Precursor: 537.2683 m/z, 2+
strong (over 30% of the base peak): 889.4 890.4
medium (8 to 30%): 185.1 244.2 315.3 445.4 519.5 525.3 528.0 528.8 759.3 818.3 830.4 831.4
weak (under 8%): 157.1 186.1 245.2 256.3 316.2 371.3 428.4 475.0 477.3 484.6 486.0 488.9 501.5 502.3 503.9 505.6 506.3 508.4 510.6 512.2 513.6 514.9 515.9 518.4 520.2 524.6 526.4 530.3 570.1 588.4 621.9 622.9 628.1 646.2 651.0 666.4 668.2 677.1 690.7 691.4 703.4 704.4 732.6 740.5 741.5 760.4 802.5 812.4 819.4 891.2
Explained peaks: 244.2 -> y2 +PK | 315.3 -> y3 +A | 588.4 -> y5 +C[Carbamidomethyl]I | 703.4 -> y6 +D | 818.3 -> y7 +D | 889.4 -> y8 +A | 445.4 -> y8^2 | 185.1 -> b2 +AI | 256.3 -> b3 +A | 371.3 -> b4 +D | 646.2 -> b6 +DC[Carbamidomethyl] | 759.3 -> b7 +I | 830.4 -> b8 +A | 812.4 -> b8-H2O | 157.1 -> a2 | 704.4 -> y6 13C | 760.4 -> b7 13C | 819.4 -> y7 13C | 831.4 -> b8 13C | 890.4 -> y8 13C
ID: AIADDC[Carbamidomethyl]IAPK
Assignment confidence: firm
PTMs: carbamidomethylation on C6
Chemical formula: C45H76N12O16S
Calculated monoisotopic mass: 1072.5223 Da
Precursor mass error: -0.2 ppm
Intensity explained: 66%
Observed mass: 1072.522 Da
Residues whose order the peaks leave open: A1-I2, P9-K10

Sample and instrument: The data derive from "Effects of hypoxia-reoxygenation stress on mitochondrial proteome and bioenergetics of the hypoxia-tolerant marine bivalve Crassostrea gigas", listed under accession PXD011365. organism=Magallana gigas. Recorded for this sample: material: gill mitochondria; extract: phosphoprotein-enriched mitochondrial proteins. Protein cleavage by trypsin. Expect fragment mass errors of up to 0.5 m/z.